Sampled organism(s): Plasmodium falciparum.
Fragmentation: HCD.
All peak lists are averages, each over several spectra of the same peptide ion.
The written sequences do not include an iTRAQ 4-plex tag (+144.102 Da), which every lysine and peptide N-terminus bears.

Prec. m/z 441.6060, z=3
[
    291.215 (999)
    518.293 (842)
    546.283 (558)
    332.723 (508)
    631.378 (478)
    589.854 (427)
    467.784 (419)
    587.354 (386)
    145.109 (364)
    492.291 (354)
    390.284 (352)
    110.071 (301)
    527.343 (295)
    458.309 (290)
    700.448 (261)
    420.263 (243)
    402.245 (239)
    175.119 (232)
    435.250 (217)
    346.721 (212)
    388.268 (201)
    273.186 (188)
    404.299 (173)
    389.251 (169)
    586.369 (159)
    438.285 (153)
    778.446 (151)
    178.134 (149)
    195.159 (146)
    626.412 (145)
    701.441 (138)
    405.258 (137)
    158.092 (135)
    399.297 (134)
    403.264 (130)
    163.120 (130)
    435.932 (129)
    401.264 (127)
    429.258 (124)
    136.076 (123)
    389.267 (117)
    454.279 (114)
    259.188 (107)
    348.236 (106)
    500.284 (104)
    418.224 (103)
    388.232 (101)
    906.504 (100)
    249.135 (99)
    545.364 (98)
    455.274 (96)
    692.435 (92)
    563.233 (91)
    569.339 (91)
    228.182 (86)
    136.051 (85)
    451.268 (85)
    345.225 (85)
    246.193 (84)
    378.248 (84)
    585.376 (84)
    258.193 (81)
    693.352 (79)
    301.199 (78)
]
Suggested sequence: KQFIELTR (confident)
Modified residues: only the fixed ones
Chemical formula: C55[13C]6H103N15[15N]2O15
Monoisotopic mass: 1321.7962 Da
Residues whose order the peaks leave open: L6-T7
Peak labels:
tag ion	145.11
y1-NH3+	158.09
y1+	175.12
b2++	273.19
b3++	346.72
y3+	389.25
b4++	403.26
prec-NH3+++	435.93
b5++	467.78
y4-H2O+	500.28
y4+	518.29
b2+	545.36
y5+	631.38
b3+	692.44
y6+	778.45
y7+	906.50